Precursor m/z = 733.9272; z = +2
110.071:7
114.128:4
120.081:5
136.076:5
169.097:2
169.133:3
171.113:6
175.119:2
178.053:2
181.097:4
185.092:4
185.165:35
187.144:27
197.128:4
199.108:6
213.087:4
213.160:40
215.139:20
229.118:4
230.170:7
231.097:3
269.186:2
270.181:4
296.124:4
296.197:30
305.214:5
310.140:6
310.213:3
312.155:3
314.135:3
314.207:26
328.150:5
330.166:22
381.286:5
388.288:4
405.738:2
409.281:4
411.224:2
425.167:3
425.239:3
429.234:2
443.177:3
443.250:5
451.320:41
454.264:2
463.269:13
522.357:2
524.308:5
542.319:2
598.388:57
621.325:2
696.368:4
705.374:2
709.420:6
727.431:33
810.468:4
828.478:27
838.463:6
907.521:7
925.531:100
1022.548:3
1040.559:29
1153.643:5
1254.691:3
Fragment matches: y1 +K(+304.21) = 451.320; y2 +F = 598.388; y3 +E = 727.431; y4 +T = 828.478; y5 +P = 925.531; y5²⁺ = 463.269; y6 +D = 1040.559; y7 +I = 1153.643; y8 +T = 1254.691; b2 +VL = 213.160; b3 +T = 314.207; b5 +ID = 542.319; y3-H2O = 709.420; y4-H2O = 810.468; y5-H2O = 907.521; y5-H2O²⁺ = 454.264; y6-H2O = 1022.548; b3-H2O = 296.197; b4-H2O = 409.281; b5-H2O = 524.308; a2 = 185.165; internal PT-CO = 171.113; internal PT-H2O = 181.097; internal DP-CO = 185.092; internal LT-CO = 187.144; internal LT-H2O = 197.128; internal PT = 199.108; internal DP = 213.087; internal LT = 215.139; internal ID = 229.118; internal TE = 231.097; internal DPT-H2O = 296.124; internal PTE-H2O = 310.140; internal TID-H2O = 312.155; internal DPT = 314.135; internal PTE = 328.150; internal TID = 330.166; internal DPTE = 443.177; internal LTID = 443.250; immonium F = 120.081; tag ion = 305.214
Peptide call: VLTIDPTEFK(+304.21), confident, 99%
Modified residues: a TMTpro tag on K10 | Explained intensity: 89% | Cleavages seen: 8 of 9 | Protein match: Coatomer subunit alpha (Copa, Q8CIE6) | Protein's organism: Mus musculus

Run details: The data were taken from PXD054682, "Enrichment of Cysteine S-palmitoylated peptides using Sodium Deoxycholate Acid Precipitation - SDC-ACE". The study covers Acyrthosiphon pisum and Mus musculus. Recorded for this sample: material: tissue membrane protein fraction (pooled TMT mix of six tissues); tmt channels: kidney, heart, brain, liver, brown adipose tissue, white adipose tissue (2 replicates each), tissue mixture; extract: SDC-ACE enriched de-palmitoylated peptides; method: TMTpro labelling, high pH RP fractionation, Orbitrap Exploris 480, HCD; fraction: high pH fraction 04. Digestion of the proteins employed trypsin. The experiment used HCD for fragmentation.